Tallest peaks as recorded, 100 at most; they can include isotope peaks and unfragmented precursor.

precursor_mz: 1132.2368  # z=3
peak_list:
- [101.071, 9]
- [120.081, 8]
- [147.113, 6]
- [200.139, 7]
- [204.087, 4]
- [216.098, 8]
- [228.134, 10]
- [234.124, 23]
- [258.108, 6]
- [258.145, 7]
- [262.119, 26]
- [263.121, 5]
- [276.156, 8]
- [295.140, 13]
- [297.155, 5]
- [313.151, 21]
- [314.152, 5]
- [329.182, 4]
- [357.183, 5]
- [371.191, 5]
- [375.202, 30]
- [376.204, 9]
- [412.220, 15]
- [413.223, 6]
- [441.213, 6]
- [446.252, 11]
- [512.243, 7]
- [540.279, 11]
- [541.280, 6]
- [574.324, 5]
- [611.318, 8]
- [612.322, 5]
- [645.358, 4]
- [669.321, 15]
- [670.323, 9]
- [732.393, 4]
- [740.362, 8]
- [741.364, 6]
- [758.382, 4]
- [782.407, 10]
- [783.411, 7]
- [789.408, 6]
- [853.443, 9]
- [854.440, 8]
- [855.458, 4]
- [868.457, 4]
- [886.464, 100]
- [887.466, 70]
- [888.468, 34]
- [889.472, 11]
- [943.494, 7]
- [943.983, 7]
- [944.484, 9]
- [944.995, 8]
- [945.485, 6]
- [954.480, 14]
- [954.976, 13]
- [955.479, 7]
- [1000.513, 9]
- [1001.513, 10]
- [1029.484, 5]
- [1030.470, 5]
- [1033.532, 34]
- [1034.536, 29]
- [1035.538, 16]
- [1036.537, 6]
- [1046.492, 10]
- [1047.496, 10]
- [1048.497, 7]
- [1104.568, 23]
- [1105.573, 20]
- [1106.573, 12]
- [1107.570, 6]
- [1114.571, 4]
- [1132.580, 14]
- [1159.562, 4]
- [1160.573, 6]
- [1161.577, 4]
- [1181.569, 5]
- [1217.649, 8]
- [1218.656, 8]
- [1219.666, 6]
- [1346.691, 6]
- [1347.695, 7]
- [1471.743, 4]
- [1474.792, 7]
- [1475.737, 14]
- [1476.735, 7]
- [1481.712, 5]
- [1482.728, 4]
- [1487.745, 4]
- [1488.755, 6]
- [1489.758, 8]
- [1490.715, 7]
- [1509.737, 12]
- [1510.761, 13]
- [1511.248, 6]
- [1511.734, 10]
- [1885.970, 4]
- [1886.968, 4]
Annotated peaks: no assignments
ID: not identified
Observed mass: 3393.689 Da

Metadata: Proteolytic enzyme: trypsin. Fragmentation mode: HCD.